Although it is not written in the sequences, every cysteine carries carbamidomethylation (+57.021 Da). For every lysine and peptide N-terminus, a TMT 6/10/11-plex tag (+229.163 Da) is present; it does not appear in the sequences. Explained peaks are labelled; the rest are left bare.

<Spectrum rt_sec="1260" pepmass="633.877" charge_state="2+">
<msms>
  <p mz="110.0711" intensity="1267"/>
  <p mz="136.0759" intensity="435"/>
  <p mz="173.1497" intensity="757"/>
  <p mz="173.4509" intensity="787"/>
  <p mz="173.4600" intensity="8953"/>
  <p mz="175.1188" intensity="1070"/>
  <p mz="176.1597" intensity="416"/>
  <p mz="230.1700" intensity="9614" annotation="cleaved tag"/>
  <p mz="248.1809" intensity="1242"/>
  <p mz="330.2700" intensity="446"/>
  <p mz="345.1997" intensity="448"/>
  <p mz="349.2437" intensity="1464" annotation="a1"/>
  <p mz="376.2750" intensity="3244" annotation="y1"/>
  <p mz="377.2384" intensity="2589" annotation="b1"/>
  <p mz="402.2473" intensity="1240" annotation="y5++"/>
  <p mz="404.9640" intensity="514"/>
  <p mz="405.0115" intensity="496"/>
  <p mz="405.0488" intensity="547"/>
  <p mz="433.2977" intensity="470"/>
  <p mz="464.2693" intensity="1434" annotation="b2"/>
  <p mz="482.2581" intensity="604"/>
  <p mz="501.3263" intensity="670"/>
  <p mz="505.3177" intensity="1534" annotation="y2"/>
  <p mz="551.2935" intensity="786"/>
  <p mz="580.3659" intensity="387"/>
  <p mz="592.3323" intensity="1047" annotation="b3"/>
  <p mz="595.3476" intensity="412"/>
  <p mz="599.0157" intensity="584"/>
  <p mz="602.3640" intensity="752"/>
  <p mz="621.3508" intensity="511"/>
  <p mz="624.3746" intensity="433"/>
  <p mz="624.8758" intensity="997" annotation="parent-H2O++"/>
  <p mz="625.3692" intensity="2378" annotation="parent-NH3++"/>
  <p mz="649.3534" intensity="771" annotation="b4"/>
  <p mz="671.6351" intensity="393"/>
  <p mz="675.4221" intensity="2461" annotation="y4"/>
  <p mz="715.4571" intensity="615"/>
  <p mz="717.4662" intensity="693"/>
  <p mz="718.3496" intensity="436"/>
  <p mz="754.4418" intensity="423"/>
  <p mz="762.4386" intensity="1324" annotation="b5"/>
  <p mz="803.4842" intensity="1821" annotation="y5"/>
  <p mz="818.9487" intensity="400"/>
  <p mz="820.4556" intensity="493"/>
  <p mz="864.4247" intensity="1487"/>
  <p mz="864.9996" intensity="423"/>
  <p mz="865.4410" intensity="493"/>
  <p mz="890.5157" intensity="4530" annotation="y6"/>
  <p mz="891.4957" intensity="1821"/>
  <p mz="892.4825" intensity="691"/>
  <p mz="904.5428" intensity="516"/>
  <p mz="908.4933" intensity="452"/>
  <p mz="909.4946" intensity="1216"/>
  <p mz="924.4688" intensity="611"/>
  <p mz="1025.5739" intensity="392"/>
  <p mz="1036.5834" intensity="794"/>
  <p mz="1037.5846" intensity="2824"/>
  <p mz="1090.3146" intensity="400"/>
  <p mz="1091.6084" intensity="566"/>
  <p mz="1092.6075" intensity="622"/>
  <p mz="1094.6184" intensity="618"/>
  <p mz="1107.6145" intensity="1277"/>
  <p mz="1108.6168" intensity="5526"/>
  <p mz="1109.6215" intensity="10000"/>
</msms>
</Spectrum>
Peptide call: FSQGLEK, probability 99%
Mods: only the fixed ones
Share of listed intensity explained: 39%
Bond coverage: 6 of 6
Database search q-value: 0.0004
Protein: Dynein axonemal heavy chain 3 (DNAH3, Q8TD57)
Location: 3466-3472
Precursor neutral mass: 1265.739 Da

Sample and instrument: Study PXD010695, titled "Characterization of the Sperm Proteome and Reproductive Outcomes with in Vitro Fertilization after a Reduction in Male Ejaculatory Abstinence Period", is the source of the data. Sample from Homo sapiens. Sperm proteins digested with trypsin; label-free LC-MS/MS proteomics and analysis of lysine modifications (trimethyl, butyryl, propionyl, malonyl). Conditions of this sample: material: sperm from semen; clinical group: normal. The protein sample was treated with trypsin for digestion. Instrument: Orbitrap Fusion; fragmentation: HCD.